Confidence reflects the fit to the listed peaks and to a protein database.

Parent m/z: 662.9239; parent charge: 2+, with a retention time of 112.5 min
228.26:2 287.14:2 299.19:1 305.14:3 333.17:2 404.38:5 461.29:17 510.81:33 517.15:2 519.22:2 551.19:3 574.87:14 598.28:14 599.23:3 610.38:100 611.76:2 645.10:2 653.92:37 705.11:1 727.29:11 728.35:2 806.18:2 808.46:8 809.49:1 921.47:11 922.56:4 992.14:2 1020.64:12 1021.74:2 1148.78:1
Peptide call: (tmt)-VLGVPIIVQAS
Reliability: 99%
Next best: nothing close
Mods: a TMT 6/10/11-plex tag on the N-terminus
Chemical formula: C59[13C]4H110N13[15N]O16
Theoretical neutral mass: 1323.8329 Da
Intensity explained: 37%
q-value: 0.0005
Measured neutral mass: 1323.833 Da
Specificity: one end was not made by the enzyme
Order not shown by the fragments: V1-V4, P5-I6, Q9-S11
Fragment assignments:
m/z 305.14: y3
m/z 517.15: y5
m/z 598.28: b4
m/z 599.23: b4 13C
m/z 653.92: precursor-H2O++
m/z 727.29: y7
m/z 728.35: y7 13C
m/z 808.46: b6
m/z 809.49: b6 13C
m/z 921.47: b7
m/z 922.56: b7 13C
m/z 1020.64: b8
m/z 1021.74: b8 13C

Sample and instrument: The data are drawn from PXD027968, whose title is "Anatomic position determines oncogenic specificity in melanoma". Species sampled: Homo sapiens. Sample conditions: strain: WM3918; material: melanoma cells; genotype: CRKL overexpression; extract: anti-V5 immunoprecipitation; multiplexed groups: V5-tagged CRKL bait (6 replicates) and untagged CRKL control (5 replicates). The proteins had been digested by trypsin. Recorded with CID fragmentation (instrument: Orbitrap Fusion Lumos). Fragment tolerance: 0.5 m/z.